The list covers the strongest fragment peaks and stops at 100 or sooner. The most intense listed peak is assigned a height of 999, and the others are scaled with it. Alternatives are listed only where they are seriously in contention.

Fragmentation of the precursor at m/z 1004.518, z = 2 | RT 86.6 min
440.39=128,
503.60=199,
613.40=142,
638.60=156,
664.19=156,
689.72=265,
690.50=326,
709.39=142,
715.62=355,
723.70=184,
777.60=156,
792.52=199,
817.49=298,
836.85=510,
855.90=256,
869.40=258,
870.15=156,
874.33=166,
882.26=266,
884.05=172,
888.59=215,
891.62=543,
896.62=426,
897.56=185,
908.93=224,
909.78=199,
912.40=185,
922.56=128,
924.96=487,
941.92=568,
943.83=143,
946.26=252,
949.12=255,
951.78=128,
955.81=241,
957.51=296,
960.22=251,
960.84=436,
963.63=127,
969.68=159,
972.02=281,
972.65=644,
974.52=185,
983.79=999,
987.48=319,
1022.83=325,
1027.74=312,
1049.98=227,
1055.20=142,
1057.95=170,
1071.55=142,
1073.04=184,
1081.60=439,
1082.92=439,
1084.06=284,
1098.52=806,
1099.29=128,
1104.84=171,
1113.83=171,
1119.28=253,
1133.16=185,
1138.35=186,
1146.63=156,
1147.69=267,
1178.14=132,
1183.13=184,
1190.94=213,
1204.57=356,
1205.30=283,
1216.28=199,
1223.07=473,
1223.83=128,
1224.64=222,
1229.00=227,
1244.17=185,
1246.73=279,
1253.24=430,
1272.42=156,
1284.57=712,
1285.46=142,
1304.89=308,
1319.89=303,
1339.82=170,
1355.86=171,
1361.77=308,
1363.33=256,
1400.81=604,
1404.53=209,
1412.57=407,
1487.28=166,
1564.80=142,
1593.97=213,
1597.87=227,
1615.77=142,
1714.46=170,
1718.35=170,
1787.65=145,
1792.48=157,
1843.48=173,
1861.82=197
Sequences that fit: {"LLALGQGAWDM(+15.99)IDSQVFK": "99%"}
Intensity explained: 19%; Bonds covered: 9 of 17; Measured neutral mass: 2007.021 Da; Residues the ladder does not order: A3-Q6, M11-D13, S14-Q15, V16-F17
Ion assignments: [(983.79, "y8"), (1098.52, "y9"), (1284.57, "y10"), (1355.86, "y11"), (1412.57, "y12"), (891.62, "y16^2"), (1400.81, "b13"), (1615.77, "b15"), (1861.82, "b17"), (440.39, "a5"), (1597.87, "y14 or b15-18"), (1285.46, "y10 isotope")]

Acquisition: The specimen is from Homo sapiens. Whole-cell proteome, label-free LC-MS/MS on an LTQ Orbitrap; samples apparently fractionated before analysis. Experimental condition: strain: PC-3; material: cells; health: lung adenocarcinoma. Digestion of the proteins employed trypsin. MS/MS on LTQ Orbitrap, fragmentation by CID. The fragment scans are low resolution (about ±0.5 m/z).